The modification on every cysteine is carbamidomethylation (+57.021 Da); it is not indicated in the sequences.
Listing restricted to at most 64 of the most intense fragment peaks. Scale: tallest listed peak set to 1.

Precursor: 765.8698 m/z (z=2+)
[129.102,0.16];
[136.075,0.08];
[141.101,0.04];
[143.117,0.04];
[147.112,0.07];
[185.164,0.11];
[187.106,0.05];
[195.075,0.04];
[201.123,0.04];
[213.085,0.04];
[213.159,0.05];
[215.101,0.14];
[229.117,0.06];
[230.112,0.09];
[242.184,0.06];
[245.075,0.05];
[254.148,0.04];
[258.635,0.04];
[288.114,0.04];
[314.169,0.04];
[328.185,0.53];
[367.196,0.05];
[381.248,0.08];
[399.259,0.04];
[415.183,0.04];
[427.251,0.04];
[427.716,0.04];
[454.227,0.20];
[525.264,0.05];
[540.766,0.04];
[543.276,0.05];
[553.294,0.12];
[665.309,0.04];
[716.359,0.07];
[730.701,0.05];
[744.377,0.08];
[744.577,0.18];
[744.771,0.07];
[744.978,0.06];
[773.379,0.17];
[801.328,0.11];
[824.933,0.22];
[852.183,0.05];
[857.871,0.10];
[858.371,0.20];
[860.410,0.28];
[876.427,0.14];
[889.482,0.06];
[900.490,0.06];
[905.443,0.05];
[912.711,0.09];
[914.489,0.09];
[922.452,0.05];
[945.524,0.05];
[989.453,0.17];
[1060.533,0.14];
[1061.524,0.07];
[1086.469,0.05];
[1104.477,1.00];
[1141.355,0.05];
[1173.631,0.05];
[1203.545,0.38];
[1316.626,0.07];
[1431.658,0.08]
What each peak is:
147.11	y1 +K
367.20	y3 +GY
454.23	y4 +S
553.29	y5 +V
716.36	y6 +Y
773.38	y7 +G
860.41	y8 +S
989.45	y9 +E
1104.48	y10 +D
1203.55	y11 +V
1316.63	y12 +L
1431.66	y13 +D
215.10	b2 +VD
328.19	b3 +L
427.25	b4 +V
129.10	y1-H2O
1086.47	y10-H2O
187.11	a2
399.26	a4
185.16	int LV-CO
201.12	int DL-CO
213.16	int LV
229.12	int DL
245.08	int DE
136.08	Y immonium
Likeliest peptide: VDLVDESGYVSGYK
Confidence: 99%
Alternative assignments: n/a
Theoretical neutral mass: 1529.7250 Da
Intensity explained: 59%
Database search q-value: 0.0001
Source protein: Tubulin polymerization-promoting protein (TPPP, O94811)
Location: 193-206
Taxon: Homo sapiens
Precursor neutral mass: 1529.725 Da

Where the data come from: The sample was taken from Homo sapiens. The proteins were cleaved with trypsin. Fragment spectra were generated by HCD and measured on Orbitrap Fusion Lumos.